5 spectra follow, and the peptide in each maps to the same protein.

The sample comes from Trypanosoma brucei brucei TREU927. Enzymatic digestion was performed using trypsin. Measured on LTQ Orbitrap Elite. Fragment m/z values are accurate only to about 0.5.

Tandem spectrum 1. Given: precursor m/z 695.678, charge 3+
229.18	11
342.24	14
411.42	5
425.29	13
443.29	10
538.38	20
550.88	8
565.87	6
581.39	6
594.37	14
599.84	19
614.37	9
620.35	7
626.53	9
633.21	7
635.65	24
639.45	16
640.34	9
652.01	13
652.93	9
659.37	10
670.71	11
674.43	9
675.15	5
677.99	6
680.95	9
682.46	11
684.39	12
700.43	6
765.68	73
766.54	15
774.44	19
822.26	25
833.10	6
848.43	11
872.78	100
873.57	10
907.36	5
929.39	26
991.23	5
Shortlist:
- DLLTIMEAVC[Carbamidomethyl]YHLTSYR (prob. 99%)
Identified fragments: 229.18 -> b2; 342.24 -> b3; 425.29 -> y3; 443.29 -> b4; 538.38 -> b5-H2O; 599.84 -> y9++; 626.53 -> y10-H2O++; 635.65 -> y10++; 639.45 -> y5; 765.68 -> y12++; 822.26 -> y13++ or b14-H2O++; 872.78 -> y14++; 929.39 -> y15++

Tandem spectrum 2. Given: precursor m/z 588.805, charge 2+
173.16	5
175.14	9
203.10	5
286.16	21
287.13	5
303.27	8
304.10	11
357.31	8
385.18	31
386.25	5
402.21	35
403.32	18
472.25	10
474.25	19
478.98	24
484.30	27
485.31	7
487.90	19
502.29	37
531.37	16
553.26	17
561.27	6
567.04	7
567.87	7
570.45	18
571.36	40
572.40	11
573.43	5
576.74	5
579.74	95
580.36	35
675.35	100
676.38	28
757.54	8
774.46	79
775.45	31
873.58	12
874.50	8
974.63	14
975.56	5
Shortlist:
- MATVVSGEVQR (prob. 99%)
Identified fragments: 175.14 -> y1 or a2; 203.10 -> b2; 286.16 -> b3-H2O or y2-NH3; 303.27 -> y2; 304.10 -> b3; 402.21 -> y3; 478.98 -> y9-H2O++; 484.30 -> b5-H2O; 487.90 -> y9++; 502.29 -> b5; 531.37 -> y4; 561.27 -> a6; 571.36 -> b6-H2O or y5-NH3; 579.74 -> parent-H2O++; 675.35 -> y6; 676.38 -> y6 isotope; 774.46 -> y7; 873.58 -> y8; 874.50 -> b9; 974.63 -> y9; 975.56 -> y9 isotope

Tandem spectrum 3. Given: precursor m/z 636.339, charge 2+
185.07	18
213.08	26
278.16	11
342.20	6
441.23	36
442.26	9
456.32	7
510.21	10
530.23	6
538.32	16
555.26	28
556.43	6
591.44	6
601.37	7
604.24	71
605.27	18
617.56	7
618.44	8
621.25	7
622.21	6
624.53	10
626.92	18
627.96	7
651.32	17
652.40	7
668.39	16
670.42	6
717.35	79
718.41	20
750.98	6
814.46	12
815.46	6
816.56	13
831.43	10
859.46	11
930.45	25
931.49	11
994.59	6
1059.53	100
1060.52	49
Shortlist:
- LVENVLYYMK (prob. 99%)
Identified fragments: 185.07 -> a2; 213.08 -> b2; 278.16 -> y2; 342.20 -> b3; 441.23 -> y3; 442.26 -> y3 isotope; 456.32 -> b4; 530.23 -> y8++; 538.32 -> b5-NH3; 555.26 -> b5; 556.43 -> b5 isotope; 604.24 -> y4; 605.27 -> y4 isotope; 651.32 -> b6-NH3; 652.40 -> b6-NH3 isotope; 668.39 -> b6; 717.35 -> y5; 718.41 -> y5 isotope; 814.46 -> b7-NH3; 815.46 -> b7-NH3 isotope; 816.56 -> y6; 831.43 -> b7; 930.45 -> y7; 931.49 -> y7 isotope; 994.59 -> b8; 1059.53 -> y8; 1060.52 -> y8 isotope

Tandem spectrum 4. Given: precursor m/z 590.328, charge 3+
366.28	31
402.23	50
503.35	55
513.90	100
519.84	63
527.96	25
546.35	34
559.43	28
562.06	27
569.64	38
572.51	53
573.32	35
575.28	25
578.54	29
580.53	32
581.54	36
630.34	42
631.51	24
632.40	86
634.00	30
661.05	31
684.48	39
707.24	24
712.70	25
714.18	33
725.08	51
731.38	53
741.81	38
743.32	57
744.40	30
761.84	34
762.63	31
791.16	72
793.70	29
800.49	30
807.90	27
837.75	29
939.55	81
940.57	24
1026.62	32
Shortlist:
- AVADC[Carbamidomethyl]ILPVVVETVQR (prob. 99%)
Identified fragments: 366.28 -> y6++; 402.23 -> y3; 503.35 -> y4; 513.90 -> y9++; 519.84 -> b10++; 569.64 -> b11++; 630.34 -> b6; 632.40 -> y5; 634.00 -> b12++; 684.48 -> b13++; 707.24 -> y12++; 725.08 -> b14-H2O++; 731.38 -> y6; 743.32 -> b7; 744.40 -> b7 isotope; 939.55 -> b9; 940.57 -> b9 isotope; 1026.62 -> y9

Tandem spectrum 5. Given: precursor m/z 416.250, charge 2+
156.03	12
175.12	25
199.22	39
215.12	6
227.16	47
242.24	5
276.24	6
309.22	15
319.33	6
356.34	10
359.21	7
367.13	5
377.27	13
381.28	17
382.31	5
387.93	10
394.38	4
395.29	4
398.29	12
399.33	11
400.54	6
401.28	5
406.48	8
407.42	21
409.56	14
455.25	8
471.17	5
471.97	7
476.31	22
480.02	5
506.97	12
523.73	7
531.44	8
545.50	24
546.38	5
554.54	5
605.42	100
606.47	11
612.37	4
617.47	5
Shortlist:
- LLEVTTR (prob. 99%)
Identified fragments: 175.12 -> y1; 199.22 -> a2; 227.16 -> b2; 276.24 -> y2; 356.34 -> b3; 359.21 -> y3-H2O; 377.27 -> y3; 407.42 -> parent-H2O++; 455.25 -> b4; 476.31 -> y4; 605.42 -> y5; 606.47 -> y5 isotope

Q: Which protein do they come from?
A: Uncharacterized protein (Tb11.01.2490, Q383K7).

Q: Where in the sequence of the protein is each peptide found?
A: LLEVTTR (92-98), MATVVSGEVQR (314-324), LVENVLYYMK (571-580), AVADCILPVVVETVQR (669-684), DLLTIMEAVCYHLTSYR (828-844).

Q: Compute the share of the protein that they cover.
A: The peptides include 61 of the 918 residues of the protein (7%).